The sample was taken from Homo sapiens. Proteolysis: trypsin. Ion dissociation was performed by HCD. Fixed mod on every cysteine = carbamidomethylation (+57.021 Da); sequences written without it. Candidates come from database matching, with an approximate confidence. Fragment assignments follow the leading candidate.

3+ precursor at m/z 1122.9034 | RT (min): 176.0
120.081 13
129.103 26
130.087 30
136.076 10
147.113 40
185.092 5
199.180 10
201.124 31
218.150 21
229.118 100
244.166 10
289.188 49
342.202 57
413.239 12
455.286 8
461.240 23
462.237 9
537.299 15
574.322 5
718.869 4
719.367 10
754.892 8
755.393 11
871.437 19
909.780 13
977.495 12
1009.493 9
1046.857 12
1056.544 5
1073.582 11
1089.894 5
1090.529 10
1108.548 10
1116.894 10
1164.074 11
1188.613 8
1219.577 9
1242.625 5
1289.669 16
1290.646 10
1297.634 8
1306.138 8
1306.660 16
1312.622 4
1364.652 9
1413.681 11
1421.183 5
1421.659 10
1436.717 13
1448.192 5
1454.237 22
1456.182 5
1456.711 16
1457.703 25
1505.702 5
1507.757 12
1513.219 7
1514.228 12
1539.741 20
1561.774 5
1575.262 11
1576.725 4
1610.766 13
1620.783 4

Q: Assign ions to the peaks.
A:
ion	m/z
b2	229.12
b3	342.20
y3	289.19
y1	147.11
a2	201.12
y1-17	130.09
y1-18	129.10
y5	461.24
y2	218.15
b28^2	1539.74
y12	1289.67
y27^2	1456.71
y24^2	1306.66
y10^2	537.30
y13	1436.72
b30^2	1610.77
imm(F)	120.08
y18^2	977.50
y14	1507.76
y29^3	1046.86
b29^2	1575.26
b7	755.39
y10	1073.58
b13	1413.68
parent-18^3	1116.89
imm(Y)	136.08
y11	1188.61
y24-18^2	1297.63
b4	455.29
y28^2	1513.22
y27-17^2	1448.19
y26^2	1421.18
y23^2	1242.63
y6	574.32
int(PS)	185.09
y13^2	718.87

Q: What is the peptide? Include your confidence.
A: VEIIANDQGN[Deamidated]RTTPSYVAFTDTERLIGDAAK - 0.90; alternatively VEIIANDQ[Deamidated]GNRTTPSYVAFTDTERLIGDAAK - 0.05